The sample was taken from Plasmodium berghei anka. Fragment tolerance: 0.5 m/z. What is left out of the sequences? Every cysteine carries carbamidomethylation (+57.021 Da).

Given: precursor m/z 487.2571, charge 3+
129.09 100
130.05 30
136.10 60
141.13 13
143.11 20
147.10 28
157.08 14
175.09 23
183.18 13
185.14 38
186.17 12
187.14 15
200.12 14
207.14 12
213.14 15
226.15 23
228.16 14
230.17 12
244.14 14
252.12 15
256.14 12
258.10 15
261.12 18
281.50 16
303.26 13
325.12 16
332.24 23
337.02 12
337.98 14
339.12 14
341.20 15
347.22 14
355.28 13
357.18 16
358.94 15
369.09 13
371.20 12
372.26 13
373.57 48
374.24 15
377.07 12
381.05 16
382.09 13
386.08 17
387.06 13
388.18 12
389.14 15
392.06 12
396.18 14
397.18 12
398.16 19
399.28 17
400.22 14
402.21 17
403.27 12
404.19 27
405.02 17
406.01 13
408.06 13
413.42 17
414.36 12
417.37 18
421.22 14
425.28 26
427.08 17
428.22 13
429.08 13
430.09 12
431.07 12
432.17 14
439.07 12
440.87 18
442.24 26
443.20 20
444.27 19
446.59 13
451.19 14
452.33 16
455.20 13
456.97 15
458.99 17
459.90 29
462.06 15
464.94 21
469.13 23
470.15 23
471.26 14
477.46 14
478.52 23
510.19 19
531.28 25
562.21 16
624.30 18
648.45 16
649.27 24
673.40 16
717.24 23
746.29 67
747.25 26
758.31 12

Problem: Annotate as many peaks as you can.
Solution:
- y1-H2O, 129.09
- y1, 147.10
- a2, 185.14
- b2, 213.14
- y2, 261.12
- y3, 332.24
- b3, 341.20
- b6 2+, 372.26
- b4, 470.15
- y5, 531.28
- y11 2+, 624.30
- y7, 717.24

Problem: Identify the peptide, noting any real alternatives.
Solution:
1. IVKEICGEAQANK: 0.99

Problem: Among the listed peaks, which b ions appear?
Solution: b2, b3, b4 and b6.